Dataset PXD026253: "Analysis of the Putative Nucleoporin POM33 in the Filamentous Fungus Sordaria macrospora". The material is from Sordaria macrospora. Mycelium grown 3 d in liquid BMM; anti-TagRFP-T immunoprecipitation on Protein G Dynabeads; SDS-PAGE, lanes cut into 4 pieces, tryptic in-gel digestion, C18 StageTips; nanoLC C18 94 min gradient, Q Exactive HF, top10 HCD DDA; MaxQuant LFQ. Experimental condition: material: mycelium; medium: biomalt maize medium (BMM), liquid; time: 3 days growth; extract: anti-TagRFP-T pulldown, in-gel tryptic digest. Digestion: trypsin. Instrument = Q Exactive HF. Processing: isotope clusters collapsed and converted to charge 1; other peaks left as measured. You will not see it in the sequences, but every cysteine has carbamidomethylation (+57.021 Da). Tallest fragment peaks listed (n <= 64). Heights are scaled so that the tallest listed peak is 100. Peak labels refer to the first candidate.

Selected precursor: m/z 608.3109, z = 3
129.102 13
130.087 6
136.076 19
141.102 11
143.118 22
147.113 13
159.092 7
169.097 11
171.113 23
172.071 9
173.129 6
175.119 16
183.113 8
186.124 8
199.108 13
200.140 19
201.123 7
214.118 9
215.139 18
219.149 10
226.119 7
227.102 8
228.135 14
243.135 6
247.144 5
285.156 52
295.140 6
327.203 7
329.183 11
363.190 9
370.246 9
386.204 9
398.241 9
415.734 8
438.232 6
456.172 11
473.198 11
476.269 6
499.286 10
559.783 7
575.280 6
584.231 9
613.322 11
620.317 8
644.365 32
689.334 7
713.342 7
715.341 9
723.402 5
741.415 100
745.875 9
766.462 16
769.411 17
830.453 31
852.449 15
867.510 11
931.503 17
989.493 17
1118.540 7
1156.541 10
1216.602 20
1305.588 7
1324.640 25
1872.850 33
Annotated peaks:
147.113 → y1
363.190 → y3
476.269 → y4
644.365 → y6
741.415 → y7
1156.541 → y11
1324.640 → y13
713.342 → y14^2+
171.113 → b2
285.156 → b3
398.241 → b4
499.286 → b5
129.102 → y1-H2O
130.087 → y1-NH3
723.402 → y7-H2O
852.449 → y8-NH3
143.118 → a2
370.246 → a4
226.119 → internal PAG
327.203 → internal VNI
329.183 → internal NIT
456.172 → internal S[+27.9949]DQP
584.231 → internal PAGS[+27.9949]DQ
Ranking:
#1 AVNITPAGS[+27.9949]DQPPALSEK | fairly confident
Chemical formula: C78H127N21O29
Theoretical neutral mass: 1821.9109 Da
Error: +0.0 ppm
Explained intensity: 46%
Bond coverage: 10 of 17
Source protein: OPT oligopeptide transporter (SMACR_03063, A0A8S8ZU29)
Position in protein: 9-26
Taxon: Sordaria macrospora